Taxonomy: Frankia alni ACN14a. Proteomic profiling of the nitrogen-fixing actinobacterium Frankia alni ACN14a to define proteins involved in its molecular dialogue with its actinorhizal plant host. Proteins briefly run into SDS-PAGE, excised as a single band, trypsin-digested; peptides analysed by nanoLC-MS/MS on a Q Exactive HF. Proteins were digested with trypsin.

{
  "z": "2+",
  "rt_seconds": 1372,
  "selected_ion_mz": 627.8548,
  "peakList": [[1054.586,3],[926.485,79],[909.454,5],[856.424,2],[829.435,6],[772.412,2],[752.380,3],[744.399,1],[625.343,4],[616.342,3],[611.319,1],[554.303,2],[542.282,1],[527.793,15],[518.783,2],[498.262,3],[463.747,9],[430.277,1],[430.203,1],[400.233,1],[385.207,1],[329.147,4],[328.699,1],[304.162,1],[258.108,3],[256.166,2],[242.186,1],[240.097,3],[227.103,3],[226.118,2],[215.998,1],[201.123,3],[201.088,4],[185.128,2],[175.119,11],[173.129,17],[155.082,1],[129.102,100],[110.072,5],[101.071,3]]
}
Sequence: SIKPGFALHER (0.90)
Molecular formula: C57H91N17O15
Monoisotopic mass: 1253.6881 Da
Error: +5.6 ppm
Share of listed intensity explained: 54%
Observed mass: 1253.695 Da
Residues the ladder does not order: S1-I2, L8-H9
Peak labels:
110.072  imm H
155.082  PG internal
173.129  a2
175.119  y1
185.128  AL internal
201.123  b2
242.186  IK internal
304.162  y2
463.747  y8^2
518.783  y9-18^2
527.793  y9^2
554.303  y4
625.343  y5
772.412  y6
829.435  y7
909.454  y8-17
926.485  y8
1054.586  y9